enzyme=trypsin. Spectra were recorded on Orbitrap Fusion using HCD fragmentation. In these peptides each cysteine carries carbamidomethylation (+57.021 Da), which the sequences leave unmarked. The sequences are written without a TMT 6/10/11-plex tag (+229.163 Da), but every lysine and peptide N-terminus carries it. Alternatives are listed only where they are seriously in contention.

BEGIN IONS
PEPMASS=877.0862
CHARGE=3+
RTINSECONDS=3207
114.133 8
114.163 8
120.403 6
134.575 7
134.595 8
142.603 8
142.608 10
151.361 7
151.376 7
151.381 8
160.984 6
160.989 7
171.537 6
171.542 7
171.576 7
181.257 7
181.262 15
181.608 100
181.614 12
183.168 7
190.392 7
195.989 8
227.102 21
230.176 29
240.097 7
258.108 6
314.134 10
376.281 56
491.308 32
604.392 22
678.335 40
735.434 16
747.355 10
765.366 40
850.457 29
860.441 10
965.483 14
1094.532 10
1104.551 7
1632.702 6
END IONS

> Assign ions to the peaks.
376.28: y1+ +K; 491.31: y2+ +D; 604.39: y3+ +L; 735.43: y4+ +M; 850.46: y5+ +D; 965.48: y6+ +D; 1094.53: y7+ +E; 678.34: b4+; 765.37: b5+ +S; 1104.55: b8+ +LPE; 747.36: b5-H2O+; 860.44: b6-H2O+; 227.10: internal PE

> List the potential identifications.
1. EGFDSLPESSEQEDDMLDK 0.99

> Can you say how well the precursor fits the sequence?
The calculated m/z comes out at 877.0791, for an error of +8.1 ppm.

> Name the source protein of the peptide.
2Fe-2S ferredoxin (fdx, P0A9R5), residues 57 to 75.

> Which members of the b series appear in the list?
b4, b5 and b8.

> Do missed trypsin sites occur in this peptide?
There are none.